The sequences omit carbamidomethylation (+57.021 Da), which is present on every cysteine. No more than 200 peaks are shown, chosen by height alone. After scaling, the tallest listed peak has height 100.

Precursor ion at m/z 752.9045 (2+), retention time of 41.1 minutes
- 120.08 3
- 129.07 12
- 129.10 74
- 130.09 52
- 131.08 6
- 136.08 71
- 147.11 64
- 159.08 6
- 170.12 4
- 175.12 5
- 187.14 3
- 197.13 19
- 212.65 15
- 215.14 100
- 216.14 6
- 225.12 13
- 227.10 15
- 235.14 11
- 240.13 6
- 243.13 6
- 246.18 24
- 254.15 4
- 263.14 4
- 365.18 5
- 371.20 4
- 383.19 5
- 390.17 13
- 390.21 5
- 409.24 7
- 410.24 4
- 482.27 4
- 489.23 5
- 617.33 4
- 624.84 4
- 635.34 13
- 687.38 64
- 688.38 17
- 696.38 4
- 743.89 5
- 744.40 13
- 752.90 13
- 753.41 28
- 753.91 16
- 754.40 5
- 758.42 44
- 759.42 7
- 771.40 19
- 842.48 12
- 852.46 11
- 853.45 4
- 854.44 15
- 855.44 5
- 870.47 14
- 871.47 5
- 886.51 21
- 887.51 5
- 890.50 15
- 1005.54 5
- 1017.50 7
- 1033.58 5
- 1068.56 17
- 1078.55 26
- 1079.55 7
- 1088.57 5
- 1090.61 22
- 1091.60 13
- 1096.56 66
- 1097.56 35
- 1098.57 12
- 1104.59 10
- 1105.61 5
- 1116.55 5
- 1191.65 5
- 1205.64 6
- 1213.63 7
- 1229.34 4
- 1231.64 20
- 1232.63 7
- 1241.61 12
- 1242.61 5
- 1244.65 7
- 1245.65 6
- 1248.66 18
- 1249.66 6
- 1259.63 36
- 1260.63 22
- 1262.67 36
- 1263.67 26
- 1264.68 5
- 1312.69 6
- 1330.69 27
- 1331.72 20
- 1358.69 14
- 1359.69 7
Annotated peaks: none made
Likeliest peptide: unidentified
Precursor neutral mass: 1503.794 Da

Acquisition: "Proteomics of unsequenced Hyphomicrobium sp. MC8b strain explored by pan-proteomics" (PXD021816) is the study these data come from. The sample is from Hyphomicrobium sp. MC8b. Cell pellets lysed in LDS buffer with bead beating; short SDS-PAGE, single gel band in-gel trypsin digestion; nanoLC C18 90-min gradient on Q Exactive HF, Top20 data-dependent HCD, label-free quantification. The sample: strain: MC8b; material: cells; medium: mineral minimal medium; time: exponential phase; genome: PRJEB40967. Protease for the digest: trypsin. The experiment used Q Exactive HF as its mass spectrometer.